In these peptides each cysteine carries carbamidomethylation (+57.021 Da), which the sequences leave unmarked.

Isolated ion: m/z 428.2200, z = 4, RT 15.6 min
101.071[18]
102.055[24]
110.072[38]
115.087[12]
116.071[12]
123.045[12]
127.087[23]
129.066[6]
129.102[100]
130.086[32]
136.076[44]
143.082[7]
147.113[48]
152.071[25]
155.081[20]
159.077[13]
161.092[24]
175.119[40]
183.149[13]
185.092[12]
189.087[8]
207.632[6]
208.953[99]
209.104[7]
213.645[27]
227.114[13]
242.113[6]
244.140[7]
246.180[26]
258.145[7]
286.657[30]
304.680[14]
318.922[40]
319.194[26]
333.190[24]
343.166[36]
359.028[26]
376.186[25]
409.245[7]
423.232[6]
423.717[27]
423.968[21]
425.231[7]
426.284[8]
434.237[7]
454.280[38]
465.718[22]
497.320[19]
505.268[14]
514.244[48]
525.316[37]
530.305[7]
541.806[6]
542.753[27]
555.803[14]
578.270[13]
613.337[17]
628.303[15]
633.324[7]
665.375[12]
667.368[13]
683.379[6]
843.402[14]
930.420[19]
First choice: SRPLATGPSSQSHQEK (secure)
Modified residues: none | Formula: C70H116N24O26 | Precursor mass error: +1.0 ppm | Bond coverage: 9 of 15 | From protein: BRCA1-A complex subunit RAP80 (UIMC1, Q96RL1) | Protein positions: 131-146 | Observed mass: 1708.851 Da | Order not shown by the fragments: S1-R2, P3-L4, S10-Q11, S12-E15
Ions assigned: imm(Q) at 101.071, imm(E) at 102.055, imm(H) at 110.072, y1-H2O+ at 129.102, y1-NH3+ at 130.086, y1+ at 147.113, b2-NH3+ at 227.114, internal GPS at 242.113, b2+ at 244.140, y2-H2O+ at 258.145, b6-H2O++ at 304.680, b7-H2O++ at 333.190, y9+++ at 343.166, prec-H2O++++ at 423.717, prec-NH3++++ at 423.968, b9-H2O++ at 425.231, a4+ at 426.284, b9++ at 434.237, b4+ at 454.280, y8++ at 465.718, a5+ at 497.320, y9++ at 514.244, b5+ at 525.316, y10++ at 542.753, y5+ at 628.303, b7-H2O+ at 665.375, b7+ at 683.379, y7+ at 843.402, y8+ at 930.420

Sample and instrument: The sample was prepared from Homo sapiens. Recorded for this sample: strain: HEK293T; medium: DMEM with 10% fetal calf serum and 2 mM glutamine; method: Q Exactive, HCD, label-free. The peptides come from proteins digested with trypsin. Acquired with HCD fragmentation.